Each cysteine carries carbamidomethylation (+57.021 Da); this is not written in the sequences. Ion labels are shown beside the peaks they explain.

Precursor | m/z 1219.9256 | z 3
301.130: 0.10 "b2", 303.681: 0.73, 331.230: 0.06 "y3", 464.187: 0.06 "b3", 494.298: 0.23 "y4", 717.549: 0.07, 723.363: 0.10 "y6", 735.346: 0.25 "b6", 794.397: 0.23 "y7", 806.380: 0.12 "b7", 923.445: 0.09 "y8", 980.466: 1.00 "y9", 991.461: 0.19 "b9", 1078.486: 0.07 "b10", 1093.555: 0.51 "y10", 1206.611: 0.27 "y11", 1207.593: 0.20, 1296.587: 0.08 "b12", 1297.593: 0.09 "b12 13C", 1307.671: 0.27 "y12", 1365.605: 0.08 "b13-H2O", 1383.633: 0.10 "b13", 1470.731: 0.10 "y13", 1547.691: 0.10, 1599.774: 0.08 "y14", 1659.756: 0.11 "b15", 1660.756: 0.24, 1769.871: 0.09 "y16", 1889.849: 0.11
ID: YHYTGIAGQSFASYLTQGLEYTLIGEANDYIAK
Estimated probability: 99%
Modifications: none | Intensity explained: 75% | Backbone bonds with an ion: 21 of 32 | Observed mass: 3656.755 Da | Order not fixed by the main ion series: Y1-H2, T4-I6, G8-Q9, F11-A12, Y14-L15, T16-Q17, G18-L19, N28-D29, I31-K33

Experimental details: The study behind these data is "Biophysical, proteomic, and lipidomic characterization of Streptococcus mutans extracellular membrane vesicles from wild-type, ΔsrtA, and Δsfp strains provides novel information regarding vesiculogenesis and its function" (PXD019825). The material is from Streptococcus mutans serotype C. The sample: material: cytoplasmic membrane; medium: Terleckyj defined medium; genotype: wild type. Digestion protease: trypsin. The measurements were made on Q Exactive HF.